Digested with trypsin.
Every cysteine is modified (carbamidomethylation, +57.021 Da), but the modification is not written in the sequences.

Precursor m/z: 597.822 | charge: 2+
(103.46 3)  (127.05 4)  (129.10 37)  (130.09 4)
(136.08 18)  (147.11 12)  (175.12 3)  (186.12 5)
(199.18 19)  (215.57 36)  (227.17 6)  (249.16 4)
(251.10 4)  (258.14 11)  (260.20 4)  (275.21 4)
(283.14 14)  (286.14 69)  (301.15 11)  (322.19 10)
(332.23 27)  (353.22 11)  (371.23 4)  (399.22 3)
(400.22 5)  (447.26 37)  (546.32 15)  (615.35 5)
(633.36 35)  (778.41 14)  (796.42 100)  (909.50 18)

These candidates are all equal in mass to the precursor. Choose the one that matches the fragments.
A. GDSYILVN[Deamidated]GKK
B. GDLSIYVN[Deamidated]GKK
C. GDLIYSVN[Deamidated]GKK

GDLIYSVN[Deamidated]GKK, candidate C. b and y ions that find a matching peak: 5 for A, 7 for B and 10 for C.

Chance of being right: 99%
Identified fragments: 796.42 -> y7, 286.14 -> b3, 447.26 -> y4, 129.10 -> y1-H2O, 633.36 -> y6, 332.23 -> y3, 199.18 -> internal-LI-CO, 909.50 -> y8, 136.08 -> imm Y, 546.32 -> y5, 778.41 -> y7-H2O, 147.11 -> y1, 301.15 -> internal-N[Deamidated]GK, 258.14 -> a3, 227.17 -> internal-LI, 400.22 -> internal-VN[Deamidated]GK, 615.35 -> y6-H2O, 186.12 -> internal-GK, 130.09 -> y1-NH3, 251.10 -> internal-YS, 275.21 -> y2, 371.23 -> a4, 399.22 -> b4